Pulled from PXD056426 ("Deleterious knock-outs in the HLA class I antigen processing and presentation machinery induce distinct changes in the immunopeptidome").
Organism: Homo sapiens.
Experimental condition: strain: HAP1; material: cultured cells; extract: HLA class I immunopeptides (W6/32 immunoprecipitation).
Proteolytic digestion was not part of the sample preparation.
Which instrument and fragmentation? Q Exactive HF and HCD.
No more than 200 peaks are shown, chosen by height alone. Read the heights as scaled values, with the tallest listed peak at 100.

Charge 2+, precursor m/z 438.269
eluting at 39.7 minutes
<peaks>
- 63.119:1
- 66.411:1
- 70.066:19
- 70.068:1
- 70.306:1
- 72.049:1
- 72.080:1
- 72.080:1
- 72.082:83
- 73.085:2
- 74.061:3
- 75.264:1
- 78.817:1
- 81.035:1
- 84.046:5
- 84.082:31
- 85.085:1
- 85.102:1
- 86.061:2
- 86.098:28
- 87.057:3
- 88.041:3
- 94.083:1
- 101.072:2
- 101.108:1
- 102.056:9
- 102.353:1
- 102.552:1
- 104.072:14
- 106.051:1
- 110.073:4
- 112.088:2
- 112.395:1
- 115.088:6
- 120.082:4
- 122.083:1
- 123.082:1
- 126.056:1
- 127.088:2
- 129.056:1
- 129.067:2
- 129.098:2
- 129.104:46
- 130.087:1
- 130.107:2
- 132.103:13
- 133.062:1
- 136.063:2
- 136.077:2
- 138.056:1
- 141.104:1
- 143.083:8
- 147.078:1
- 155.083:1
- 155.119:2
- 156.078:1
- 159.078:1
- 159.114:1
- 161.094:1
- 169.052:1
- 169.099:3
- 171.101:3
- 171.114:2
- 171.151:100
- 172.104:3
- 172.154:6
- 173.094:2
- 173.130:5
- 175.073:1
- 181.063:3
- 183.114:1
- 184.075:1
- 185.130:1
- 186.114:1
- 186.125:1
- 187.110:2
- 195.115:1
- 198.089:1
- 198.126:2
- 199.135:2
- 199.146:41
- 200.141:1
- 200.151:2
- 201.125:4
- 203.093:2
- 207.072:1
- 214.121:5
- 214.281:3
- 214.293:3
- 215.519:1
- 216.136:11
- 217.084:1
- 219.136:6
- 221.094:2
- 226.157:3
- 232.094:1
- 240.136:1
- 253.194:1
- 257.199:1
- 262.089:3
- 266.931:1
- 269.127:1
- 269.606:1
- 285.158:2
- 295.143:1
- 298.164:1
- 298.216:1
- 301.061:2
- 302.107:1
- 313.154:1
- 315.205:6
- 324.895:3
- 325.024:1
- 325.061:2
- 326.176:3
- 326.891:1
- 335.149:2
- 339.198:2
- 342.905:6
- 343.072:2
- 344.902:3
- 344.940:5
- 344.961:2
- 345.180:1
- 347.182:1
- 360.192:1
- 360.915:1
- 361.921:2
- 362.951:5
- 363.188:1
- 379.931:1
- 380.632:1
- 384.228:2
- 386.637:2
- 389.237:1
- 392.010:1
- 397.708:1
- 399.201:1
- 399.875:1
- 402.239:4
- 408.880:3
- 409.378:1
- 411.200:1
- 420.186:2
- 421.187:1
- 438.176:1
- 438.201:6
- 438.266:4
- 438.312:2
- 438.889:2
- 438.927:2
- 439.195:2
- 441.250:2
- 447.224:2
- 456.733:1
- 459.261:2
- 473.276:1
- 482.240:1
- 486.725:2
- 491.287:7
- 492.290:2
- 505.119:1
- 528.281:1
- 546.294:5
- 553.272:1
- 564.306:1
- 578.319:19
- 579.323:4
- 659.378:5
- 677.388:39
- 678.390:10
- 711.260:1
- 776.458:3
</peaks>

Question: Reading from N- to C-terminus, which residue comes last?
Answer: L/I = leucine or isoleucine.

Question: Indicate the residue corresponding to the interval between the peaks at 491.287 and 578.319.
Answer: Delta = 87.032; match: serine (S) (residue mass 87.032).

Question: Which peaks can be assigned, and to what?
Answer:
- 132.103: y1
- 219.136: y2
- 363.188: y4
- 491.287: y5
- 578.319: y6
- 677.388: y7
- 339.198: y7++
- 776.458: y8
- 199.146: b2
- 298.216: b3
- 201.125: y2-H2O
- 345.180: y4-H2O
- 473.276: y5-H2O
- 659.378: y7-H2O
- 171.151: a2
- 438.266: precursor++
- 232.094: int. SGS
- 315.205: int. VSK
- 360.192: int. SKSG
- 402.239: int. VSKS
- 72.080: Imm-V
- 84.082: Imm-K-NH3
- 86.098: Imm-L/I
- 101.108: Imm-K
- 85.085: Imm-K-NH3 M+1
- 172.154: a2 M+1
- 200.151: b2 M+1
- 492.290: y5 M+1
- 579.323: y6 M+1
- 678.390: y7 M+1

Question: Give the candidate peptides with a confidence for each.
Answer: VVVSKSGSL
Posterior probability: 0.99

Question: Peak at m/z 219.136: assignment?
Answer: m/z 219.136 is y2: the last 2 residues (SL), charge 1+.

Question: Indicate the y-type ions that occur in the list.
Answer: y1, y2, y4, y5, y6, y7 and y8.

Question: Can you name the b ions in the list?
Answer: b2 and b3.